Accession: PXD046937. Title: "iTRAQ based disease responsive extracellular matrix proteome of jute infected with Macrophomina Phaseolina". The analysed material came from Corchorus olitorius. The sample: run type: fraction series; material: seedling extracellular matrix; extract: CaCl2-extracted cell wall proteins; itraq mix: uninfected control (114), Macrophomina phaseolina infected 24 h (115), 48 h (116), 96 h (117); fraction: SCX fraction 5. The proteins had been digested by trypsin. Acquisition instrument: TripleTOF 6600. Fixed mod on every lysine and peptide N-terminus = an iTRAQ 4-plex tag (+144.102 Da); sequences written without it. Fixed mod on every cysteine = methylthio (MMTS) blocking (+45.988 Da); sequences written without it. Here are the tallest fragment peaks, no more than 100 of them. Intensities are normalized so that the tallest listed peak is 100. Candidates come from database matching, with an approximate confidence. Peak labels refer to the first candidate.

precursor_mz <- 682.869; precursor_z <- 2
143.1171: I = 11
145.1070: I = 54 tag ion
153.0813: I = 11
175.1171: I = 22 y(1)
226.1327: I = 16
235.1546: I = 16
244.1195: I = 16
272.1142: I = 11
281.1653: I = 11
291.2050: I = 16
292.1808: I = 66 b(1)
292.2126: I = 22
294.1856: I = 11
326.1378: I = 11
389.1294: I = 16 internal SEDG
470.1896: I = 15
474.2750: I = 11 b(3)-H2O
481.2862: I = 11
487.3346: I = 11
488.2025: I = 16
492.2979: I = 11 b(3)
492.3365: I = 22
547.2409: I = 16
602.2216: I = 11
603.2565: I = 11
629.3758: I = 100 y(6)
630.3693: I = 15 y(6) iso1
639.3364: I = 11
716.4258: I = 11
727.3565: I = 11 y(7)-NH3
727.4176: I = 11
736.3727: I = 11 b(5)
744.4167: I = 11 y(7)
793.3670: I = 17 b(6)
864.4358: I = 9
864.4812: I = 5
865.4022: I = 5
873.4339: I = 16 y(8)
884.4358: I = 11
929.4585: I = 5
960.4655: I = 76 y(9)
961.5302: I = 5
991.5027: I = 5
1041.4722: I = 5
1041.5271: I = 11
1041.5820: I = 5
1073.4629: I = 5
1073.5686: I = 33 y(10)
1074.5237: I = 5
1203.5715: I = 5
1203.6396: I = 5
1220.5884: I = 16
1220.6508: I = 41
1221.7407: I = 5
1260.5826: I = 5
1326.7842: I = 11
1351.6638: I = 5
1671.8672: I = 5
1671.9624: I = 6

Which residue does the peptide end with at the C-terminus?
R, arginine.

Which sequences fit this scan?
FISEDGVINAR [confident]

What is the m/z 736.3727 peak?
The signal at m/z 736.3727 corresponds to b(5), namely the first 5 residues (FISED), charge 1+.

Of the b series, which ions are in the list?
b1, b3, b5 and b6.

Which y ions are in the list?
y1, y6, y7, y8, y9 and y10.